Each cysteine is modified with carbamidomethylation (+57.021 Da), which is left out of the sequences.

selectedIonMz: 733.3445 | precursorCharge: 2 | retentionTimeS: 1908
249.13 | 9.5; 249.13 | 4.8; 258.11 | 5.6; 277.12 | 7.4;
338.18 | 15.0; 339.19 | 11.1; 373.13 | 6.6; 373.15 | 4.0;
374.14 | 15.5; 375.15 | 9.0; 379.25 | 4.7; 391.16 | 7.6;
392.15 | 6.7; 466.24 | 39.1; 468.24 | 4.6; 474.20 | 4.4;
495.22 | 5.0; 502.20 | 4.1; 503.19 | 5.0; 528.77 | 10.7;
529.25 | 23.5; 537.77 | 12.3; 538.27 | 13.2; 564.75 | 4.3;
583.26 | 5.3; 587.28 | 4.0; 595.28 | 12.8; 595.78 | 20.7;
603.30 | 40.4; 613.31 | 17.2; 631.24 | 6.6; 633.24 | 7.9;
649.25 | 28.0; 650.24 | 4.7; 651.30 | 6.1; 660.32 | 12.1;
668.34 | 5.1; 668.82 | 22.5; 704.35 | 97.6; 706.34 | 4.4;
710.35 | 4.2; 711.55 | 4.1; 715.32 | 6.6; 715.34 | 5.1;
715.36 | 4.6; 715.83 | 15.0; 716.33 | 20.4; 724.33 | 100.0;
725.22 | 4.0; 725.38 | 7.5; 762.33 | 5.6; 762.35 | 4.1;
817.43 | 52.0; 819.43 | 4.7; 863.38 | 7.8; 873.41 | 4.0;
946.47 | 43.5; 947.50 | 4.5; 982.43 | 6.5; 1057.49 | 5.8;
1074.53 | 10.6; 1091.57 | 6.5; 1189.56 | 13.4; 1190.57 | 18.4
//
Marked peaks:
y2 +YR	338.18
y3 +Q	466.24
y4 +H	603.30
y5 +T	704.35
y6 +L	817.43
y7 +E	946.47
y8 +Q	1074.53
y8++	537.77
y9 +D	1189.56
y9++	595.28
y10++ +F	668.82
b2 +EF	277.12
b3 +D	392.15
b5 +QE	649.25
b6 +L	762.33
b7 +T	863.38
b9++ +HQ	564.75
y8-NH3	1057.49
y8-H2O++	528.77
y8-NH3++	529.25
y10-NH3++	660.32
b3-H2O	374.14
b4-H2O	502.20
b5-H2O	631.24
b8-H2O	982.43
a2	249.13
p-H2O++	724.33
int QE	258.11
int FDQ	391.16
y8++ iso1	538.27
y9 iso1	1190.57
Peptide: EFDQELTHQYR - 75%

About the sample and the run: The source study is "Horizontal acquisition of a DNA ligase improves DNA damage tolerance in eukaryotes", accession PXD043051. Derived from Adineta vaga. Protein cleavage by trypsin. The data come from timsTOF Pro.